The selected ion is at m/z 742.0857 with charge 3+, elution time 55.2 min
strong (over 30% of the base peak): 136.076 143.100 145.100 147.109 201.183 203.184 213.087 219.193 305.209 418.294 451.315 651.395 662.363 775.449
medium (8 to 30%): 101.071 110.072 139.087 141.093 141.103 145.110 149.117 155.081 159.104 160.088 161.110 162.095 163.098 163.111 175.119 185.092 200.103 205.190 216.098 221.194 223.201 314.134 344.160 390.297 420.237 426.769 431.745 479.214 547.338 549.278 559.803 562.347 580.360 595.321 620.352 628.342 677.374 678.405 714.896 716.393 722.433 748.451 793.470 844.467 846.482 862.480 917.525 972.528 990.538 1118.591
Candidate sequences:
1. (+304.21)-IEDLSQQAQLAAAEK(+304.21) picked at isotope +1 (90%)
Molecular formula: C82[13C]14H163N25[15N]2O32; Explained intensity: 37%; Order not shown by the fragments: A8-L10
What each peak is: y1 (451.315), y2 (580.360), y3 (651.395), y4 (722.433), y5 (793.470), b1 (418.294), b2 (547.338), b3 (662.363), b4 (775.449), b5 (862.480), b6 (990.538), b7 (1118.591), y2-H2O (562.347), y11-NH3^2 (716.393), b5-H2O (844.467), b6-H2O (972.528), a1 (390.297), Imm-Q (101.071), intact tag (305.209)

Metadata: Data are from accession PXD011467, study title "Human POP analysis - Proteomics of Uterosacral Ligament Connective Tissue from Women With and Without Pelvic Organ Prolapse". This sample is of Homo sapiens origin. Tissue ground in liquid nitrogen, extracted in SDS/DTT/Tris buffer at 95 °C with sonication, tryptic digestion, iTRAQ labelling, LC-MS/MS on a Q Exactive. The sample: material: uterosacral ligament connective tissue. Digestion protease: trypsin. Instrument = Q Exactive.